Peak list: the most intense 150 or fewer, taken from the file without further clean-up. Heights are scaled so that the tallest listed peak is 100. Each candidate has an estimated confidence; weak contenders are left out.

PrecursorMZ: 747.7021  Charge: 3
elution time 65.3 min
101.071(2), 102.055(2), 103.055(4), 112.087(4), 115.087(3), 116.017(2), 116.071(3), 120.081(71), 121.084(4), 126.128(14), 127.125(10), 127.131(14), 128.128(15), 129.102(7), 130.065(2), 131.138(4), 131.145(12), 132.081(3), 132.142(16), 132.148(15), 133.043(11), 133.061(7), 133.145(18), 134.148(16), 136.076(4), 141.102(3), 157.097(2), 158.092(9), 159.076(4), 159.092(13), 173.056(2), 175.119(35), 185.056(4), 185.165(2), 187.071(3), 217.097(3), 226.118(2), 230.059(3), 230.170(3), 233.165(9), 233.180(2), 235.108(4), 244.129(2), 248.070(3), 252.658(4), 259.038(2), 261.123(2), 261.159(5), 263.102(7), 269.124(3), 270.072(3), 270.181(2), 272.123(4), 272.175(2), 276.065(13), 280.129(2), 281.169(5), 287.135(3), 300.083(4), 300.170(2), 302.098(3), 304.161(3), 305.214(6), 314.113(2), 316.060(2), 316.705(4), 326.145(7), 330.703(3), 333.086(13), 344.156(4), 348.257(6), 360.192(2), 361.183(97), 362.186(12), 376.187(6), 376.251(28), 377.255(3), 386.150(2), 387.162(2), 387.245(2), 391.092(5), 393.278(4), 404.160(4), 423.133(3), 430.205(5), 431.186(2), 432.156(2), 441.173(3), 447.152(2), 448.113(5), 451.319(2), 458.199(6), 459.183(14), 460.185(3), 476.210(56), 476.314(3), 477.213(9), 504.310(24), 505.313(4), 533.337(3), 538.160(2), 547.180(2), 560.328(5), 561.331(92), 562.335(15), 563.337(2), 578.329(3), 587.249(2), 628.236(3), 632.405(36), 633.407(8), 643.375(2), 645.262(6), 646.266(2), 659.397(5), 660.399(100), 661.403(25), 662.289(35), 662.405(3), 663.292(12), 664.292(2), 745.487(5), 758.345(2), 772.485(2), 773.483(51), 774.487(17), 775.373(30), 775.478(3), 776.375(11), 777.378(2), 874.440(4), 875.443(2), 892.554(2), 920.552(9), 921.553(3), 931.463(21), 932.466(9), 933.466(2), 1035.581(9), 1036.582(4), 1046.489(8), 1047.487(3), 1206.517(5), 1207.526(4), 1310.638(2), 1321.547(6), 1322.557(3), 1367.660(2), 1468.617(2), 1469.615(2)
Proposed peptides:
1. (tmtpro)-AQGVLFDC(cam)DGVLWN(deam)GER | 0.99
Modified residues: a TMTpro tag on the N-terminus, carbamidomethylation on C8 and deamidation on N14; Formula: C92[13C]7H150N24[15N]2O31S; Explained intensity: 89%; Bond coverage: 16 of 16; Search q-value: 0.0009; Source protein: Chronophin (PDXP, Q96GD0); Protein positions: 19-35; Organism: Homo sapiens; Residues the ladder does not order: none
Annotated peaks: imm Q = 101.071, imm E = 102.055, imm R-17 = 112.087, imm F = 120.081, imm F+i = 121.084, reporter = 126.128, reporter = 127.125, reporter = 127.131, reporter = 128.128, internal GV-28 = 129.102, reporter = 131.138, reporter = 131.145, reporter = 132.142, reporter = 132.148, imm C(cam) = 133.043, reporter = 133.145, reporter = 134.148, internal GV = 157.097, y1-17 = 158.092, internal GE-28 = 159.076, imm W = 159.092, internal DG = 173.056, y1 = 175.119, internal GE = 187.071, internal LF-28 = 233.165, internal FD-28 = 235.108, internal DC(cam)-28 = 248.070, internal LF = 261.159, internal FD = 263.102, internal GVL = 270.181, internal DGV = 272.123, internal LW-28 = 272.175, internal DC(cam) = 276.065, y2-17 = 287.135, internal LW = 300.170, internal N(deam)GE = 302.098, y2 = 304.161, cleaved tag = 305.214, internal C(cam)DG = 333.086, y3-17 = 344.156, a1 = 348.257, y3 = 361.183, y3+i = 362.186, internal LFD = 376.187, b1 = 376.251, b1+i = 377.255, internal DC(cam)D = 391.092, internal FDC(cam) = 423.133, internal C(cam)DGV = 432.156, internal DC(cam)DG = 448.113, y4-18 = 458.199, y4-17 = 459.183, y4-17+i = 460.185, y4 = 476.210, a2 = 476.314, y4+i = 477.213, b2 = 504.310, b2+i = 505.313, a3 = 533.337, internal FDC(cam)D = 538.160, b3 = 561.331, b3+i = 562.335, b3+2i = 563.337, a4 = 632.405, a4+i = 633.407, b4-17 = 643.375, y5-17 = 645.262, y5-17+i = 646.266, b4 = 660.399, b4+i = 661.403, y5 = 662.289, b4+2i = 662.405, y5+i = 663.292, y5+2i = 664.292, a5 = 745.487, y6-17 = 758.345, b5 = 773.483, b5+i = 774.487, y6 = 775.373, y6+i = 776.375, y6+2i = 777.378, y7 = 874.440, y7+i = 875.443, a6 = 892.554, b6 = 920.552, b6+i = 921.553, y8 = 931.463, y8+i = 932.466, y8+2i = 933.466, b7 = 1035.581, b7+i = 1036.582, y9 = 1046.489, y9+i = 1047.487, y10 = 1206.517, y10+i = 1207.526, b9 = 1310.638, y11 = 1321.547, y11+i = 1322.557, b10 = 1367.660, y12 = 1468.617, y12+i = 1469.615

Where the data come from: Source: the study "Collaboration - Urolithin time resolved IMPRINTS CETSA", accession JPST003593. The sample material stems from Homo sapiens. Sample details: strain: HEK293; material: cells; fraction: 8. Enzyme: trypsin. How were the spectra acquired? On Q Exactive, using HCD.